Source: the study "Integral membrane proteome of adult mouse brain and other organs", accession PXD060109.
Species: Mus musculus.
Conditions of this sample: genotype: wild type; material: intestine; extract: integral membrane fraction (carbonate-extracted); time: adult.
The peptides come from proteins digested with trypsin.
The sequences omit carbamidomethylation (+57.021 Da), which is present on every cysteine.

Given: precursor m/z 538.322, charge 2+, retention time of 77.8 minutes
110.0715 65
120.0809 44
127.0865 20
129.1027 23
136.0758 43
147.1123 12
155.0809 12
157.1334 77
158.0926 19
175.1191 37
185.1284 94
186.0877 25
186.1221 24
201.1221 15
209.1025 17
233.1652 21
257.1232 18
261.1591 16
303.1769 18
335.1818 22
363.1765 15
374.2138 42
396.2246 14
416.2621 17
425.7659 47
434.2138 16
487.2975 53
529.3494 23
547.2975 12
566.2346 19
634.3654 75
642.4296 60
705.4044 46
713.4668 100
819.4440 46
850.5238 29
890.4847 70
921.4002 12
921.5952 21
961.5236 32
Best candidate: GPAHALIIAGR
Certainty: almost certain
Could also be: none found
PTMs: none
Molecular formula: C48H82N16O12
Monoisotopic mass: 1074.6298 Da
Intensity explained: 37%
Species: Mus musculus
Precursor neutral mass: 1074.629 Da
Peptide ends: one end was not made by the enzyme
Residues the ladder does not order: G1-P2, A9-G10
Labelled peaks: 110.0715: imm(H); 127.0865: a(2); 155.0809: b(2); 158.0926: y(1)-NH3; 175.1191: y(1); 303.1769: y(3); 335.1818: a(4); 363.1765: b(4); 416.2621: y(4); 425.7659: y(8)++; 434.2138: b(5); 529.3494: y(5); 547.2975: b(6); 642.4296: y(6); 713.4668: y(7); 850.5238: y(8)